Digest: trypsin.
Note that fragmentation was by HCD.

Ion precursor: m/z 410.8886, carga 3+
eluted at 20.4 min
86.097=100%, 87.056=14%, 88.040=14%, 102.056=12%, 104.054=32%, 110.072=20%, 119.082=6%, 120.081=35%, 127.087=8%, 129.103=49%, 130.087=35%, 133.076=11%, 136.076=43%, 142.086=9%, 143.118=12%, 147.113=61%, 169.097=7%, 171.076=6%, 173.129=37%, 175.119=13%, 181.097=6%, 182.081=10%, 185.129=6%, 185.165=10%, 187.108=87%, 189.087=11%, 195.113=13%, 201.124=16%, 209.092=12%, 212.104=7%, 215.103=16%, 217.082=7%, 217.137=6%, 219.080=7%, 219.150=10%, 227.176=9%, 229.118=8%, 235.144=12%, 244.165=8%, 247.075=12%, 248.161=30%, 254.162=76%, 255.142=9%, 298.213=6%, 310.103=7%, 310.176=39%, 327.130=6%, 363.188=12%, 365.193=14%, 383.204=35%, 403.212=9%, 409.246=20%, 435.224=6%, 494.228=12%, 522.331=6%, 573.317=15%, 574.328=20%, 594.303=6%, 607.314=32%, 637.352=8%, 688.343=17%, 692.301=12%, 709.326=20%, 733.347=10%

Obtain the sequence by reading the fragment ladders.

For precursor m/z 410.8886 and charge 3+: neutral mass 1229.644 Da.

Starting from water plus a proton (19.018), the y series reads from the C-terminus:
y1 147.113: +128.095 = K
y2 310.176: +163.063 = Y
y3 409.246: +99.070 = V
y4 522.331: +113.085 = L/I
y5 637.352: +115.021 = D
Intact peptide (MH+) less the final y ion: 593.30 = residues left unassigned

b ions, from the N-terminus, starting at a proton (1.007):
b2 254.162: +253.155 = a gap consistent with P + R
b3 383.204: +129.042 = E
b5 594.303: +211.099 = a gap consistent with N + P
b6 709.326: +115.023 = D

So far the sequence reads <253.155>E<211.099>DLVYK, with masses in place of the unread parts. L = Leu or Ile.

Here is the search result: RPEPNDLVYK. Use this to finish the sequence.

253.155: RP, 253.154 by calculation
211.099: PN, 211.096 by calculation
Its calculated mass is 1229.640 Da, and the precursor gives 1229.644.

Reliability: confident, 99%
Fragment annotation:
| m/z | ion |
|---|---|
| 86.097 | immonium L/I |
| 87.056 | immonium N |
| 88.040 | immonium D |
| 102.056 | immonium E |
| 129.103 | y1-H2O |
| 130.087 | y1-NH3 |
| 136.076 | immonium Y |
| 147.113 | y1 |
| 254.162 | b2 |
| 310.176 | y2 |
| 327.130 | internal PND |
| 365.193 | b3-H2O |
| 383.204 | b3 |
| 409.246 | y3 |
| 522.331 | y4 |
| 594.303 | b5 |
| 637.352 | y5 |
| 692.301 | b6-NH3 |
| 709.326 | b6 |